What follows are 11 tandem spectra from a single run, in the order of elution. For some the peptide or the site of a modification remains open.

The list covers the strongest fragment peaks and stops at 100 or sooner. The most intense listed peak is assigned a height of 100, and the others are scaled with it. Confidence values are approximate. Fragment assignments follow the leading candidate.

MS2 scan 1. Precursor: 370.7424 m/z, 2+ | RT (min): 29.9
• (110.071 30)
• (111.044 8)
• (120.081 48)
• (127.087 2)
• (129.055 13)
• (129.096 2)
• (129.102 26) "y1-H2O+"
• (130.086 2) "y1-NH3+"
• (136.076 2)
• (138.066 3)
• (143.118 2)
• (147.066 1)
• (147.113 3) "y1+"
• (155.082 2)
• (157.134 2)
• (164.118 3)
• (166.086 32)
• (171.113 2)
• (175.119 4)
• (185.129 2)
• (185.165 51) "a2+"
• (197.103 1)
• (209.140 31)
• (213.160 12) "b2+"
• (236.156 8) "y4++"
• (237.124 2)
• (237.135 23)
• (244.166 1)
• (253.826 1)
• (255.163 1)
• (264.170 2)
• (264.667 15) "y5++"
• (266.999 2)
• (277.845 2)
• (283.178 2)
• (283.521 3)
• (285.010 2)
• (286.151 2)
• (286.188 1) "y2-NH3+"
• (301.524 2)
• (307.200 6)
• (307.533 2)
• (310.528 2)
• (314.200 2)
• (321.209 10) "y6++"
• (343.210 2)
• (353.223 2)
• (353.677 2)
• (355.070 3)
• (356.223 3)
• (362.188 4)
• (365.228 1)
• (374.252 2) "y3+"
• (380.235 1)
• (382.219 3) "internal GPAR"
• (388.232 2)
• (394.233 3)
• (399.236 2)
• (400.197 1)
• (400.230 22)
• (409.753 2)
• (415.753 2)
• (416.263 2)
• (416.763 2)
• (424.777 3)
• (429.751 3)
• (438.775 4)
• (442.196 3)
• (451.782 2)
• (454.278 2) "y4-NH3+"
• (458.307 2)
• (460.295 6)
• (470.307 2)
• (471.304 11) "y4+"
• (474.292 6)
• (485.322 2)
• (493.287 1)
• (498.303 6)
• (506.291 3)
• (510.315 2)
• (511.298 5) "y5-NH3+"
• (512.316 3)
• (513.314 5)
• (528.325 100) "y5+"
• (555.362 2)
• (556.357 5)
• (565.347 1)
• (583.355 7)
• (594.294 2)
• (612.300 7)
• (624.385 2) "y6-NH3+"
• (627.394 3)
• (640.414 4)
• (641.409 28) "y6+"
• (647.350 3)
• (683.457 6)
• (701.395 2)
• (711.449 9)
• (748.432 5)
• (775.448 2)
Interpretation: VLGPARK
Chance of being right: 85%
Chemical formula: C33H61N11O8; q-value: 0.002

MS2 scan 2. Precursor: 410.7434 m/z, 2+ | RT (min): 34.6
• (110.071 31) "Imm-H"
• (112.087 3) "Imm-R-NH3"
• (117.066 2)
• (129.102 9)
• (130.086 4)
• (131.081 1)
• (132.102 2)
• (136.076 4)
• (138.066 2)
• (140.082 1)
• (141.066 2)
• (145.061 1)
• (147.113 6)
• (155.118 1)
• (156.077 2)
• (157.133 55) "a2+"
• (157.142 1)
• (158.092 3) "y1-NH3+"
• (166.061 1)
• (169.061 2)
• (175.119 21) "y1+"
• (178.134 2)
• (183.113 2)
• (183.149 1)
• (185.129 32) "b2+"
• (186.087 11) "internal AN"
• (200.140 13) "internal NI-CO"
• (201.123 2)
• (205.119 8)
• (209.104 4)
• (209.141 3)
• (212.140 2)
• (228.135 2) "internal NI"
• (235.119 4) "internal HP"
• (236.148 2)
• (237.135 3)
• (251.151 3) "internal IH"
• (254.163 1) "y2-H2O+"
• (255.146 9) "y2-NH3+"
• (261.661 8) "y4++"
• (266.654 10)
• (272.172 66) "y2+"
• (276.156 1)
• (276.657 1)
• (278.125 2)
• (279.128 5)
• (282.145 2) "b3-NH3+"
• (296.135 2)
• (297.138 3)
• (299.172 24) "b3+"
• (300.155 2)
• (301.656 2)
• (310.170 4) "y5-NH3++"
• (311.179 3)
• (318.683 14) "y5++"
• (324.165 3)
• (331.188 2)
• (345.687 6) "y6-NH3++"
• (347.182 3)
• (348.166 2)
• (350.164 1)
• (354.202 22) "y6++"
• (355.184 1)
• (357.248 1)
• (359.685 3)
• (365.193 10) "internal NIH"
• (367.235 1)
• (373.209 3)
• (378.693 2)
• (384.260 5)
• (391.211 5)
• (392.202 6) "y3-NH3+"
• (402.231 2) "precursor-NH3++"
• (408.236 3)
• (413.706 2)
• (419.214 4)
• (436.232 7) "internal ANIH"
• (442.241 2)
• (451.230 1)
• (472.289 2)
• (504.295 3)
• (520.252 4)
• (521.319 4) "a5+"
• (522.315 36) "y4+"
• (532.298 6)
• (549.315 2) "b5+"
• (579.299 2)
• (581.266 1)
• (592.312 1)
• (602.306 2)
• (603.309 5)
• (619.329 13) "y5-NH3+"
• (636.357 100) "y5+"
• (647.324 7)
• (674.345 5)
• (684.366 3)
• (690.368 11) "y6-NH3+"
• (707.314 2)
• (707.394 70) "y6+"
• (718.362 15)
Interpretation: LANIHPR
Chance of being right: 65%

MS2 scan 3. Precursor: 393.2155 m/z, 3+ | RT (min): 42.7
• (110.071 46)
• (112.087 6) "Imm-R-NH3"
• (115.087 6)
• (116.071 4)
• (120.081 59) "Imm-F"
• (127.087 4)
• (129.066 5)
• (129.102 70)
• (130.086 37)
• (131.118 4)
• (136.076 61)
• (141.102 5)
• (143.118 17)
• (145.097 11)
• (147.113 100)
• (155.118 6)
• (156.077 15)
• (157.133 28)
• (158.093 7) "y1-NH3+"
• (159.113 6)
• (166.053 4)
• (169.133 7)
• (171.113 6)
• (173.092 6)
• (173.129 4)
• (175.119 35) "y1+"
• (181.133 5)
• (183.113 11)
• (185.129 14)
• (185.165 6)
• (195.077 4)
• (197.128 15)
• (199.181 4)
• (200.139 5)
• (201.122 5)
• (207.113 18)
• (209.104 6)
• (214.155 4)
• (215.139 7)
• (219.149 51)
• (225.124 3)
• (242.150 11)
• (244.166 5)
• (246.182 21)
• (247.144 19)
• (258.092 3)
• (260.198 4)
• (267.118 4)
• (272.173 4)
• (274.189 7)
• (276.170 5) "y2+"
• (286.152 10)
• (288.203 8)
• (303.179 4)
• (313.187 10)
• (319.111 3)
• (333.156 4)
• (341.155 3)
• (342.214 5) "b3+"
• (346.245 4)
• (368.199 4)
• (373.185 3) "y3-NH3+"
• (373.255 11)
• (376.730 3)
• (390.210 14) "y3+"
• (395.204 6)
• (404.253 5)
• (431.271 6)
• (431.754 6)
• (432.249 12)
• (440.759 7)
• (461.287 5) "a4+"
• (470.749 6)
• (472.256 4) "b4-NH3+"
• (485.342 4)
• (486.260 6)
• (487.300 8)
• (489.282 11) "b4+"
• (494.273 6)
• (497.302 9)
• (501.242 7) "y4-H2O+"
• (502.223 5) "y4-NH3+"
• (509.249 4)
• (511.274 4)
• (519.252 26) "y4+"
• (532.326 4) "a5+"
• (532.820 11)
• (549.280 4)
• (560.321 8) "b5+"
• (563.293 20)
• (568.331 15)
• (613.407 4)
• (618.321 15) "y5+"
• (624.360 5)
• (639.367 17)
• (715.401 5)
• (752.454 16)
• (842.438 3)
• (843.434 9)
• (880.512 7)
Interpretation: KVNFAVENTR
Chance of being right: 99%
Chemical formula: C51H84N16O16; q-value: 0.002

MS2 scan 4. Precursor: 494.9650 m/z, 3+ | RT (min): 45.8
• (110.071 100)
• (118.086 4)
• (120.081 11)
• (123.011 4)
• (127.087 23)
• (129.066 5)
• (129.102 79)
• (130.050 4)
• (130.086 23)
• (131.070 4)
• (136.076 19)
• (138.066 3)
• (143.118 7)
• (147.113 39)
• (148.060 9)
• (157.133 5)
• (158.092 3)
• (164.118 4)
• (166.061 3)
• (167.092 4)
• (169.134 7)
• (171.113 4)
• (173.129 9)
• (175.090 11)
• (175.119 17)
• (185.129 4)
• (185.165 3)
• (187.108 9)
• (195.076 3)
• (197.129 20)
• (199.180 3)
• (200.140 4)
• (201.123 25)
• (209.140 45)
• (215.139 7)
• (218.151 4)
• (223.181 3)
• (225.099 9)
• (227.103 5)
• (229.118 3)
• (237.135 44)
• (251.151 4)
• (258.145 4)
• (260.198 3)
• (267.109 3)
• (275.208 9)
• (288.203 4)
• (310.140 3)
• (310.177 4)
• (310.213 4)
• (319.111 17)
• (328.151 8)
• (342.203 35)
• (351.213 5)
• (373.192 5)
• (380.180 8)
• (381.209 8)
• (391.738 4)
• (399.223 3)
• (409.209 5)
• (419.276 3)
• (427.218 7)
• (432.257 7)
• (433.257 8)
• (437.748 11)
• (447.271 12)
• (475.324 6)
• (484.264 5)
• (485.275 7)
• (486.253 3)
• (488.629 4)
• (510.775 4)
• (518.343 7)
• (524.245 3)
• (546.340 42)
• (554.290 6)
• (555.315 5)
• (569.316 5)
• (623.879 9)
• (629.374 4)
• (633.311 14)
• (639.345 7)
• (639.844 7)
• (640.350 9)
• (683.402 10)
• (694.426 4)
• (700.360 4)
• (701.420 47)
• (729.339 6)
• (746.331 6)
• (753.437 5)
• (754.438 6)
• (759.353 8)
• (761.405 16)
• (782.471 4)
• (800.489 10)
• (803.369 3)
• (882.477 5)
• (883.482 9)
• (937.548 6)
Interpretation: unassigned

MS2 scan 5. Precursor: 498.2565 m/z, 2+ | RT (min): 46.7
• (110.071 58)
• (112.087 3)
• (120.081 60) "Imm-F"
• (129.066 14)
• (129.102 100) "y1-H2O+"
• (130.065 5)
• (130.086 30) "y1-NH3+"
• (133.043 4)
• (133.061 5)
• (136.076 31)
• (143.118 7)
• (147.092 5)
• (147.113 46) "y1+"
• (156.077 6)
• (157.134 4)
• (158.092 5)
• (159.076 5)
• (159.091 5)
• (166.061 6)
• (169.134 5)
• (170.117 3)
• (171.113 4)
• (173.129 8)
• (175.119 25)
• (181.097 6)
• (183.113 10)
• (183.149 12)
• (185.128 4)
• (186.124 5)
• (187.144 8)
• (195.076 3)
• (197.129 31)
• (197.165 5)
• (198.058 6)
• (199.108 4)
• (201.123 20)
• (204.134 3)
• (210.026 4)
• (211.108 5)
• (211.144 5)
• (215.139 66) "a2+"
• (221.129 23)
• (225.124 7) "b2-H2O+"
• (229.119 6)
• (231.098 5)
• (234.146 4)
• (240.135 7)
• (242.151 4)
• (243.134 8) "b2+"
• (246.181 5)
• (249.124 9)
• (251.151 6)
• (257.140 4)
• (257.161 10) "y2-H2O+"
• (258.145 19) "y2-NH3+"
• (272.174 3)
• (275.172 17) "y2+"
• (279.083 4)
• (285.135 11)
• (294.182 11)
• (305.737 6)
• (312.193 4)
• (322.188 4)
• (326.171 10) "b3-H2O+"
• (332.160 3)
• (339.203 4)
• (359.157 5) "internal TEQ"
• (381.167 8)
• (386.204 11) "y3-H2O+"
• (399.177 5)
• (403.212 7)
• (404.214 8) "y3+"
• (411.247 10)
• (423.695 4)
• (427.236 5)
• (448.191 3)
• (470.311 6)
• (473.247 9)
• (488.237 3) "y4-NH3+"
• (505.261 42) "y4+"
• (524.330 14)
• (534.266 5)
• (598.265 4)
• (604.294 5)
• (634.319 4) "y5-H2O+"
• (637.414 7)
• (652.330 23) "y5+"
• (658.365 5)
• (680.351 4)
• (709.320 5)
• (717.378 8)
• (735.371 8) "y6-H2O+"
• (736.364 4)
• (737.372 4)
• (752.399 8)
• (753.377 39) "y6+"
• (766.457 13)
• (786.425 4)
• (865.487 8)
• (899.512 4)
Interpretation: EITFTEQK
Chance of being right: 98%
Chemical formula: C44H70N10O16; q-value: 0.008

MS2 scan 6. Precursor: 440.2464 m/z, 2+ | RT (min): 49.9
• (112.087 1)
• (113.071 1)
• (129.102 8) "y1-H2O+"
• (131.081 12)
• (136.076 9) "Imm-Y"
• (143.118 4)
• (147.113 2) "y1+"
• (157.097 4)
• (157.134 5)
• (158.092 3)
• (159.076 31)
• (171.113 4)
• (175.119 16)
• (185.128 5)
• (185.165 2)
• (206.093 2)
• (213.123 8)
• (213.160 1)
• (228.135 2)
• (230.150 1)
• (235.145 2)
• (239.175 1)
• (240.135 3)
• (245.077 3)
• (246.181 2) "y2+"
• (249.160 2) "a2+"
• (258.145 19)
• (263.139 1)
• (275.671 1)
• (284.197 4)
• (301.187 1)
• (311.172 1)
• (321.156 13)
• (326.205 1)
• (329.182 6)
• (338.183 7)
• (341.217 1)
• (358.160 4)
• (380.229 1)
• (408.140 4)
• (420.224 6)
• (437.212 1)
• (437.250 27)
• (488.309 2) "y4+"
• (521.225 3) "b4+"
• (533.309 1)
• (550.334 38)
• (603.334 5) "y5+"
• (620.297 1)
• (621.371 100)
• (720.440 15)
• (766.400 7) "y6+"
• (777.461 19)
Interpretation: IYDELVK
Chance of being right: 90%
Chemical formula: C41H66N8O13; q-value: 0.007
Likely co-fragmented peptide: TGVAIVYR (2+, m/z 439.76): 159.076 is b2+, 175.119 is y1+, 258.145 is b3+, 329.182 is b4+, 338.183 is y2+, 437.250 is y3+, 550.334 is y4+, 621.371 is y5+, 720.440 is y6+, 777.461 is y7+

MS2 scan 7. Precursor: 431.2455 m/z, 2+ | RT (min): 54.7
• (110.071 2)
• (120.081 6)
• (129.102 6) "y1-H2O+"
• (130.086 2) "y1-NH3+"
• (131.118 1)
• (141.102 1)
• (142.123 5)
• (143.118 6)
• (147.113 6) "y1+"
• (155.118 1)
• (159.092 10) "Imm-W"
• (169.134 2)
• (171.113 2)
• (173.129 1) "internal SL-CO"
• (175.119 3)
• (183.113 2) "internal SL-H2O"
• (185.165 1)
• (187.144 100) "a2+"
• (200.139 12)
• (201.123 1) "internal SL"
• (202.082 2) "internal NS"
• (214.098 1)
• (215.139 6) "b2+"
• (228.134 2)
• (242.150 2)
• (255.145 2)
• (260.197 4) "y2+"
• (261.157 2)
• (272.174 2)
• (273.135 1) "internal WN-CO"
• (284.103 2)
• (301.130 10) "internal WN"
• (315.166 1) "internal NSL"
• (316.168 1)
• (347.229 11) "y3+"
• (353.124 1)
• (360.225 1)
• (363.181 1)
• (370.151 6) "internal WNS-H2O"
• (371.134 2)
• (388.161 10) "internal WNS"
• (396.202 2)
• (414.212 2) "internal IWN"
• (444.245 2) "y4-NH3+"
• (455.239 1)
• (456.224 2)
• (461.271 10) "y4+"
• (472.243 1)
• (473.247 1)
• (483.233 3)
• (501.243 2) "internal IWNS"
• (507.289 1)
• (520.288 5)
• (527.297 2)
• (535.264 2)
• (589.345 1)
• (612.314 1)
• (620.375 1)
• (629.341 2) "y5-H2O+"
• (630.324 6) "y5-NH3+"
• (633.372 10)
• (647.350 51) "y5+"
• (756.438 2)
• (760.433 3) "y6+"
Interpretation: TIWNSLK
Chance of being right: 95%
Chemical formula: C40H64N10O11; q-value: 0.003

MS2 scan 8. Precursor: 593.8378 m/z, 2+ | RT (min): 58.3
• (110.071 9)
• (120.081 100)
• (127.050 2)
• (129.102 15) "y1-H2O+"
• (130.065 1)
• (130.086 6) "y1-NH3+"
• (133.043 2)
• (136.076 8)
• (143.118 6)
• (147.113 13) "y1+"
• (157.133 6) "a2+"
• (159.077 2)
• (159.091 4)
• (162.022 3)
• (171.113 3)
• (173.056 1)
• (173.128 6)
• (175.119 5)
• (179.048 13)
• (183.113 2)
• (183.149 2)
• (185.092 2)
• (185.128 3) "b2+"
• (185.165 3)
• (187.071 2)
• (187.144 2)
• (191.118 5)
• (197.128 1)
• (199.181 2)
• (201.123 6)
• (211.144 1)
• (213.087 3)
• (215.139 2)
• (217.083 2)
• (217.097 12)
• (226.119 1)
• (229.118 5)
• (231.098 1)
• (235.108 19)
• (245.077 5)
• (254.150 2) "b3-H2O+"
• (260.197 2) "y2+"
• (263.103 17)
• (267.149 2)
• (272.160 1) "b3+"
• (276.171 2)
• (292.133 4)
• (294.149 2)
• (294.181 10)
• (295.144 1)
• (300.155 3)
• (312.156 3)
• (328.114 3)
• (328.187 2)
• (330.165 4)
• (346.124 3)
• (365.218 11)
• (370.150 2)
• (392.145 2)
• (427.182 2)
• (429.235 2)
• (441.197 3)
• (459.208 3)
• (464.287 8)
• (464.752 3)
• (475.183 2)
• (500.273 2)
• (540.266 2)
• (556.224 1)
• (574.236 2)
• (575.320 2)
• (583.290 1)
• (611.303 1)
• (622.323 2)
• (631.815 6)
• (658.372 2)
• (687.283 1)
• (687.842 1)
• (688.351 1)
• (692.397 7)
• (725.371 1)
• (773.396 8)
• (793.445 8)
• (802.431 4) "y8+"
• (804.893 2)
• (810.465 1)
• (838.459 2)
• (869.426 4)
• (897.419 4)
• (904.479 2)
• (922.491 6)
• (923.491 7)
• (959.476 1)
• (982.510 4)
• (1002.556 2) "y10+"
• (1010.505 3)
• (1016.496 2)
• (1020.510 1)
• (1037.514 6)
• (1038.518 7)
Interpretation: ALSLGEGEGIIK
Chance of being right: 70%
Likely co-fragmented peptide: FDETVEVAFK (2+, m/z 592.79): 263.103 is b2+, 294.181 is y2+, 365.218 is y3+, 392.145 is b3+, 464.287 is y4+, 692.397 is y6+, 793.445 is y7+, 922.491 is y8+, 1037.514 is y9+

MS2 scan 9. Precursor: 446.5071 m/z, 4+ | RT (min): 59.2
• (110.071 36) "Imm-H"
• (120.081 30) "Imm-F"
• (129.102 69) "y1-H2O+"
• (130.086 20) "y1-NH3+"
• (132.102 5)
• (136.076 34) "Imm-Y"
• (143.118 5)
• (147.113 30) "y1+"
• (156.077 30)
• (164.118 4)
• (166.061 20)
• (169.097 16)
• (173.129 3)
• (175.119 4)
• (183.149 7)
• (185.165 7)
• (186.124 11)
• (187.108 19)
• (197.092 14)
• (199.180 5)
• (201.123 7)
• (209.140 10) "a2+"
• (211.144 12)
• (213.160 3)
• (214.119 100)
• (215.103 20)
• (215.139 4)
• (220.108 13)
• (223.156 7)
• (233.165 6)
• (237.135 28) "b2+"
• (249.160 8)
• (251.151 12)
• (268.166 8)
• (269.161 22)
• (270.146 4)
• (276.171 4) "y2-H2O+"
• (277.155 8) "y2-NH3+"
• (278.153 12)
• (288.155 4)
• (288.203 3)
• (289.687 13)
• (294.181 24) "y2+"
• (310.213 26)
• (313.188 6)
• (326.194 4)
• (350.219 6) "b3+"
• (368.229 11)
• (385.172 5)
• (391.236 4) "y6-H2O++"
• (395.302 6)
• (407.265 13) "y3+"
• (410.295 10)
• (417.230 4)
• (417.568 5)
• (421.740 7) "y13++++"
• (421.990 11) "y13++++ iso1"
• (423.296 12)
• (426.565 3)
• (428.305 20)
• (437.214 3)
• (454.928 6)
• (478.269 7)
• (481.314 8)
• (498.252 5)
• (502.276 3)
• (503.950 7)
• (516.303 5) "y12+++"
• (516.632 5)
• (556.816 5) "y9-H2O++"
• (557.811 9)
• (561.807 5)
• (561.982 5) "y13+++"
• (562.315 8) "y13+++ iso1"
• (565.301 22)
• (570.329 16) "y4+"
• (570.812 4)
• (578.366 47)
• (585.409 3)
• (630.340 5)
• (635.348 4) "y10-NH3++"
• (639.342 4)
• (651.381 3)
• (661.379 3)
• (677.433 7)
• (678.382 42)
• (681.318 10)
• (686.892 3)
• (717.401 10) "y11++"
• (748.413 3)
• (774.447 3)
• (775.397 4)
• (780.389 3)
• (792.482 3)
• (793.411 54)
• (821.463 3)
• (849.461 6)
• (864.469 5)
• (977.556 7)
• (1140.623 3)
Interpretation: VHLFRPFSTKYLFK
Chance of being right: 95%
Chemical formula: C89H131N21O18; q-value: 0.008

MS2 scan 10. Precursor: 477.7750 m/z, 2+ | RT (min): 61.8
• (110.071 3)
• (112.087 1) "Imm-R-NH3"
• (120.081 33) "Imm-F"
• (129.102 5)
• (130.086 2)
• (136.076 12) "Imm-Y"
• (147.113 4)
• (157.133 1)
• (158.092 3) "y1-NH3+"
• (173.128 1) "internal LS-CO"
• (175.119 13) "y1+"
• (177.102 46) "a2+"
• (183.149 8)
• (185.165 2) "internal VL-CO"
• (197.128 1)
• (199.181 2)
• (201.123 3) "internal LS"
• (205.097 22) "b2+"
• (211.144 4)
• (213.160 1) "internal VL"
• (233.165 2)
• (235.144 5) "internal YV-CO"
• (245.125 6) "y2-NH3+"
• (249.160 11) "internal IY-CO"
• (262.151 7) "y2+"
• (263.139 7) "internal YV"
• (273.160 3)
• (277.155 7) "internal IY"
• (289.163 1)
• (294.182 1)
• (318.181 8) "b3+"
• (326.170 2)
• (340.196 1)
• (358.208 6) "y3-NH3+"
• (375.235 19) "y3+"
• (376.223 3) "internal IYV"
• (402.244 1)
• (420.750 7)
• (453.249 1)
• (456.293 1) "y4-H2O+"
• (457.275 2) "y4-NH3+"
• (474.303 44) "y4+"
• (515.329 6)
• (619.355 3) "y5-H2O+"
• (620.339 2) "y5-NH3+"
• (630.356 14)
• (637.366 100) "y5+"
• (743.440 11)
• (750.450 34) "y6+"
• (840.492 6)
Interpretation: GFIYVLSR
Chance of being right: 98%
Chemical formula: C46H71N11O11; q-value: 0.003

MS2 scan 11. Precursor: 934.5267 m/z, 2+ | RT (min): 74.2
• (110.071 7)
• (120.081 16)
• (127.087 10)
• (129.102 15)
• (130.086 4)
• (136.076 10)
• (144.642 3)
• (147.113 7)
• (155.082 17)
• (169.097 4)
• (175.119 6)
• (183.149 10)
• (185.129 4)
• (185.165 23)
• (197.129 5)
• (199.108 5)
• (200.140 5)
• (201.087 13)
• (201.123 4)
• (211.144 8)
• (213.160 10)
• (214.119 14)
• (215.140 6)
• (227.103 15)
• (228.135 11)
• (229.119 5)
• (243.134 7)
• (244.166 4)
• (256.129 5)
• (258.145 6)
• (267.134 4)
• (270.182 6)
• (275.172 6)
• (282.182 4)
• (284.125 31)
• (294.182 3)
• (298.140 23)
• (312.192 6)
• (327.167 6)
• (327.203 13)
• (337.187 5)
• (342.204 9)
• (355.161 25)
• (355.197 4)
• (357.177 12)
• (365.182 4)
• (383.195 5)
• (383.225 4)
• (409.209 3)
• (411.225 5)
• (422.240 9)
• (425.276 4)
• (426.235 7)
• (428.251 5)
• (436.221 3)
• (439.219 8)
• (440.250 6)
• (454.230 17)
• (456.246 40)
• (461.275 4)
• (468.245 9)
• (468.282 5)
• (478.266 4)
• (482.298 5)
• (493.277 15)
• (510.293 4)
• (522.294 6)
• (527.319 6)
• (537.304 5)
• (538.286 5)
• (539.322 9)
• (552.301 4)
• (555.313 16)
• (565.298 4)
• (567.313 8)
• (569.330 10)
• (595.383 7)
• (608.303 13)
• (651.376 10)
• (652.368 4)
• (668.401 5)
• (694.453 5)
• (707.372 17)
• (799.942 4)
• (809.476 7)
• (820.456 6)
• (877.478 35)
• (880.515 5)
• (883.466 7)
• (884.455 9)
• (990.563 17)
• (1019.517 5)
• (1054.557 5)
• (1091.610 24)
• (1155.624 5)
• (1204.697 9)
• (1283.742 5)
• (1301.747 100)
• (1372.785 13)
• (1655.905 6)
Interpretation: no reliable match

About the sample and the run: Protease used: trypsin. MS instrument: Orbitrap Exploris 480 | fragmentation: HCD.